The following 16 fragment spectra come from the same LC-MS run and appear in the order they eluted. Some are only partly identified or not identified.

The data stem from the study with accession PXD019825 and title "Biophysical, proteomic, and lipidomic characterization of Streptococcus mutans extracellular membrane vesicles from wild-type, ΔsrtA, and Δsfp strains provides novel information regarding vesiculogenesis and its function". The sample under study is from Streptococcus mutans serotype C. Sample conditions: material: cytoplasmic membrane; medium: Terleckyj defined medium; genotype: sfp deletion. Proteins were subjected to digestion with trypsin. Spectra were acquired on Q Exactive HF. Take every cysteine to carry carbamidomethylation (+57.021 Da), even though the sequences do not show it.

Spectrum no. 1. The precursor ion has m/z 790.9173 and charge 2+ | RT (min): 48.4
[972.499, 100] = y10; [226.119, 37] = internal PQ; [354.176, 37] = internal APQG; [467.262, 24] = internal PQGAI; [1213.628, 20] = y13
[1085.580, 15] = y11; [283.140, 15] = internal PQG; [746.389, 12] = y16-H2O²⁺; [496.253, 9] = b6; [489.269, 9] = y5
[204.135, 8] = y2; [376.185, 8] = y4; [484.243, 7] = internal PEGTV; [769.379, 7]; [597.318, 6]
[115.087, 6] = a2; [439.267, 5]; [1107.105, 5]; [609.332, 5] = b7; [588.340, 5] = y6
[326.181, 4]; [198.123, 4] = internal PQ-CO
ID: AAPQGAIPEGTVIGDGK (confidence 90%)
Chemical formula: C68H113N19O24
Precursor error: -0.3 ppm
Bond coverage: 7 of 16

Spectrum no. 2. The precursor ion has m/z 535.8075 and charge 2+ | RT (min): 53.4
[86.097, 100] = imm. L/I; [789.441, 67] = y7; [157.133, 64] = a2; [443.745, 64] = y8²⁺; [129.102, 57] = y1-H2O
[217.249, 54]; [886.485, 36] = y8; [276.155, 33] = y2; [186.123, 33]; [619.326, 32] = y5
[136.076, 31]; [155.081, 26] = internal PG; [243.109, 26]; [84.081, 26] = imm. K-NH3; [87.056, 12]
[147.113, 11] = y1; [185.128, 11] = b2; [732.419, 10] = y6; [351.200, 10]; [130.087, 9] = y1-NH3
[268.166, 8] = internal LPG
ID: ALPGLTIEEK (confidence 99%)
Chemical formula: C48H83N11O16
Precursor error: -1.4 ppm
Bond coverage: 6 of 9

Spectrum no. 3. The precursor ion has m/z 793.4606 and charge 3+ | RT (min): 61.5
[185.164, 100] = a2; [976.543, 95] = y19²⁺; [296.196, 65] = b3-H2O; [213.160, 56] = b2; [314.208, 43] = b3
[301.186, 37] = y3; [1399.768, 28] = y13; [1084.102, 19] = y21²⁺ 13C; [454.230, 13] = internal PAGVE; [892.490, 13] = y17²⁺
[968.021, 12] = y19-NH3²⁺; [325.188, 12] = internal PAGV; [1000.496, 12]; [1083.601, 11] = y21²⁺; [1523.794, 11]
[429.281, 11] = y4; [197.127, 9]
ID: VITLPAGVEVTNKDNVVTVKGPK (confidence 90%)
Chemical formula: C106H184N28O33
Precursor error: +0.8 ppm
Bond coverage: 7 of 22

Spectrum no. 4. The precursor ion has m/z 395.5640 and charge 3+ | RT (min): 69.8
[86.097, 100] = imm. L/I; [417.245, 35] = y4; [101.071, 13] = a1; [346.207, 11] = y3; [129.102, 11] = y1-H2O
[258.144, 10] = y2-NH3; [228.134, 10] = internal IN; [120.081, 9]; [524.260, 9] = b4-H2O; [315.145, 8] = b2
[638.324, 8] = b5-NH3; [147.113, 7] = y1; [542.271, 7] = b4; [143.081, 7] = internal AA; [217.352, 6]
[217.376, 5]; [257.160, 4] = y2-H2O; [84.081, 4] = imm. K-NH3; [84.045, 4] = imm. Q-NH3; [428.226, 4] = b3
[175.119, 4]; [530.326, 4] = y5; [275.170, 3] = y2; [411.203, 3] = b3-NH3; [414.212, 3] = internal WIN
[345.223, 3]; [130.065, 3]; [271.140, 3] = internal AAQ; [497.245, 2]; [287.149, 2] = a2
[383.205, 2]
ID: QWINIIAAQK (confidence 99%)
Chemical formula: C55H89N15O14
Precursor error: -1.0 ppm
Bond coverage: 8 of 9

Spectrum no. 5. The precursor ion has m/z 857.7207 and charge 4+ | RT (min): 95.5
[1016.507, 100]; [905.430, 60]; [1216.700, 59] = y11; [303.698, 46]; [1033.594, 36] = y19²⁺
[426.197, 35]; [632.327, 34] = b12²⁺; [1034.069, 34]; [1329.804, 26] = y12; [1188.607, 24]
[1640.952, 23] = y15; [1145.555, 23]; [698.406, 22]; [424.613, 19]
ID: SKDHAIEPSANLVPVNDPTLLWINSGVATLKK (confidence 60%)

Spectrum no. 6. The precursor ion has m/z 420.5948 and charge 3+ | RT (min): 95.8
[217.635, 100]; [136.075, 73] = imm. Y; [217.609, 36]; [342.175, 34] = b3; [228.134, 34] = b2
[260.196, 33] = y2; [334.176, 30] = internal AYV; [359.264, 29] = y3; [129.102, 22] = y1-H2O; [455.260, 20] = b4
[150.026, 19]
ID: VQNLLAYVVLK (confidence 99%)
Chemical formula: C60H102N14O15
Precursor error: -1.9 ppm
Bond coverage: 5 of 10

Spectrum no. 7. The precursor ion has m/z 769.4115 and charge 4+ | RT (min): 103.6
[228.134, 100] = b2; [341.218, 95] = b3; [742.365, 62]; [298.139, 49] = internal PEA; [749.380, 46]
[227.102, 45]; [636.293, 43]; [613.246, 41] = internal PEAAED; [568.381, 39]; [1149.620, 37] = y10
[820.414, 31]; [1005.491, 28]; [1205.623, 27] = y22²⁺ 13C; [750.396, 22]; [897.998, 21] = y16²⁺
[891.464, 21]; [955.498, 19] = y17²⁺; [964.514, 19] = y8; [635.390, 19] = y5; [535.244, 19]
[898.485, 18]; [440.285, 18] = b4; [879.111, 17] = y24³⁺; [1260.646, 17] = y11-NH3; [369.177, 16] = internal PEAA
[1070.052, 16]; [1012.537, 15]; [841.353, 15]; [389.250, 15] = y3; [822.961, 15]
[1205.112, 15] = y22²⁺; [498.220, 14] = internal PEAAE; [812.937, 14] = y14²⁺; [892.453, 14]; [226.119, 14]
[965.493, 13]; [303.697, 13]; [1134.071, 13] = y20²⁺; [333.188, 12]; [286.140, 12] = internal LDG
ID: NILVPEAAEDLDGLAYLQGKDVDFVNKK (confidence 90%)
Chemical formula: C138H220N34O45
Precursor error: +6.4 ppm
Bond coverage: 12 of 27

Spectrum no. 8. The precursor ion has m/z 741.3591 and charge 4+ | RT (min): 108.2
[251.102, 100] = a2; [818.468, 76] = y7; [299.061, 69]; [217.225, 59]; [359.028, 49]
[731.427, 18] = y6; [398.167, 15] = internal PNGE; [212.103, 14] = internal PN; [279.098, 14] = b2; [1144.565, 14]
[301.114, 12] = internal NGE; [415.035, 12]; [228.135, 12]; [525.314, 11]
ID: DYPNGEPDWHYVKDLSDISEQTLLK (confidence 60%)

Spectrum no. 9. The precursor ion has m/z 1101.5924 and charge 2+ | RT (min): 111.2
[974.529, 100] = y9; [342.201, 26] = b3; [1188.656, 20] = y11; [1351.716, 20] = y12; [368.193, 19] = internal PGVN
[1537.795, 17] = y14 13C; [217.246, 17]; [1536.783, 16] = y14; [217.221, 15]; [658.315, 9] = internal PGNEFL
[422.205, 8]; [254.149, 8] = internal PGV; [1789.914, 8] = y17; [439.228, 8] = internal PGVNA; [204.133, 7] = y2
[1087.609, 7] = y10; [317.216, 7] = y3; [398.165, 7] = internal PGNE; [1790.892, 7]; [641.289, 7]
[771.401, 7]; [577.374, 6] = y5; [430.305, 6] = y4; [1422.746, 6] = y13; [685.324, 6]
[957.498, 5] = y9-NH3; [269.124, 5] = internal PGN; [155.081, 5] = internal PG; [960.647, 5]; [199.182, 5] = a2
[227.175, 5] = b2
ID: ILDAPGVNAYTLPGNEFLLGK (confidence 99%)
Chemical formula: C102H160N24O30
Precursor error: -1.3 ppm
Bond coverage: 13 of 20

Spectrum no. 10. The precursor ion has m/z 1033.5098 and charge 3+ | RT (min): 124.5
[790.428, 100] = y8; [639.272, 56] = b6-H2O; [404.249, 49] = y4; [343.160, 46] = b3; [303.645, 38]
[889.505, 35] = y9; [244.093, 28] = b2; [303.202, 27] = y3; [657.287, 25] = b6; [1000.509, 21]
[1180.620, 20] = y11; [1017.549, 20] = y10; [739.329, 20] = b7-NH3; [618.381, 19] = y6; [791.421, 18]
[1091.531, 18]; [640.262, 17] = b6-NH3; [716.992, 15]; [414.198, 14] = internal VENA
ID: ENVENAVAGDIIGVYDTGTYQVGDTLTVGK (confidence 90%)
Chemical formula: C134H212N34O50
Precursor error: -0.5 ppm
Bond coverage: 10 of 29

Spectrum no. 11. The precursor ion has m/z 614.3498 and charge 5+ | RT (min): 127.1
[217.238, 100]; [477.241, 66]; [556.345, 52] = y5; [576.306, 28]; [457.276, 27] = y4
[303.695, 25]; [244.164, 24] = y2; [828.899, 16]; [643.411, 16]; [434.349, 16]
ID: FKLHLIPSGIFFPEKVSVIGNGMVVNPK (confidence 60%)

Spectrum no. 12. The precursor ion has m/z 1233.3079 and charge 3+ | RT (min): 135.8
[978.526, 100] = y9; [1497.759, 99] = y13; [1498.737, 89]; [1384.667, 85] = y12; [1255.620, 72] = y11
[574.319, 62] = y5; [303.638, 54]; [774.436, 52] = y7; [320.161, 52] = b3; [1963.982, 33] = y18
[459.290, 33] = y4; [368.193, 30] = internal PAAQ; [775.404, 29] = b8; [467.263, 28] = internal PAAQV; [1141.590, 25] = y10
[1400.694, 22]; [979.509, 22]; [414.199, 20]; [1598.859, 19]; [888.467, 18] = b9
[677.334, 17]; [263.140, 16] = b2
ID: YVGLDGAVIGIDKFGASAPAAQVIENYGFTVDNVVK (confidence 90%)
Chemical formula: C169H261N41O52
Precursor error: -0.6 ppm
Bond coverage: 13 of 35

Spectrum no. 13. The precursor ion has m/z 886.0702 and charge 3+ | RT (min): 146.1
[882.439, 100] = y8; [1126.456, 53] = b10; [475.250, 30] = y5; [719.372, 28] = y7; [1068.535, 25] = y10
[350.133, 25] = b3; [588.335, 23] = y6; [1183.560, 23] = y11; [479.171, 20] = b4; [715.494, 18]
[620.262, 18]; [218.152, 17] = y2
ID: YGEEPNM[Oxidation]FAALAYDSVYMIADAAK (confidence 90%)
Chemical formula: C119H174N26O39S2
Precursor error: +0.6 ppm
Bond coverage: 10 of 23

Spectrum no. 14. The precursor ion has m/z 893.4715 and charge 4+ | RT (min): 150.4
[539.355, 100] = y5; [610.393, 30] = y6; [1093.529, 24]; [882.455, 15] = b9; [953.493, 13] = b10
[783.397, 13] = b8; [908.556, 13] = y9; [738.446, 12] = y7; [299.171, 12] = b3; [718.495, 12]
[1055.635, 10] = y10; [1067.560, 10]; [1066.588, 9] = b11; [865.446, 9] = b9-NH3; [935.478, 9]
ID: QLGVDAQAVALGNPNEETAFVLDYFGIQAPPVVK (confidence 90%)
Chemical formula: C163H252N40O50
Precursor error: +4.6 ppm
Bond coverage: 10 of 33

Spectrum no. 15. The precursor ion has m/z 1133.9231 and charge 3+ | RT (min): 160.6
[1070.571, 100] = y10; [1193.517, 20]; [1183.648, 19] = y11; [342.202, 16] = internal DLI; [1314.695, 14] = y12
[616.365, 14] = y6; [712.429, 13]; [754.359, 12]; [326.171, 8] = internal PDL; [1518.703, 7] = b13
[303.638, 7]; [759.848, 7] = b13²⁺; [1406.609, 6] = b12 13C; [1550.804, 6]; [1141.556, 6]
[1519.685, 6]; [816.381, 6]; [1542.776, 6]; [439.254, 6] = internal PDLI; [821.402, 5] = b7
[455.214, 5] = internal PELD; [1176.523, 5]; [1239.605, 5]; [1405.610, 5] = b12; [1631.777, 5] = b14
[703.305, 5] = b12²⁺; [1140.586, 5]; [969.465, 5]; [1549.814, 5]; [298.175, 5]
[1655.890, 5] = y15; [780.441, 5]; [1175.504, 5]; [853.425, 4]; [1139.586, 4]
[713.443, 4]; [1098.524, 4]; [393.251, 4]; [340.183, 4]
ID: EALSKYEEENPDLIILDLMLPELDGLEVAK (confidence 90%)
Chemical formula: C152H247N33O52S
Precursor error: +1.7 ppm
Bond coverage: 9 of 29

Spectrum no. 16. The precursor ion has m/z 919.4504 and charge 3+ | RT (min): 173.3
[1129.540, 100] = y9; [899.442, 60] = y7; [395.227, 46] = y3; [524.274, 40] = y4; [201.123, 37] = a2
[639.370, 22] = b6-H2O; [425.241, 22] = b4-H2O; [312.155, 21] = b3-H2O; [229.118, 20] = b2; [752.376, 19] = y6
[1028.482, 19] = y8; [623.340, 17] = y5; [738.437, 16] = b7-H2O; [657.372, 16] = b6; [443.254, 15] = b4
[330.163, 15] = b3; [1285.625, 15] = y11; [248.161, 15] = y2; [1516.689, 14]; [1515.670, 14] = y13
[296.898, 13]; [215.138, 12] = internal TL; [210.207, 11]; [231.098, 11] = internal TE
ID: EVTLLTVEQDIDDGVTEFEVEFTK (confidence 99%)
Chemical formula: C122H190N26O46
Precursor error: -1.2 ppm
Bond coverage: 14 of 23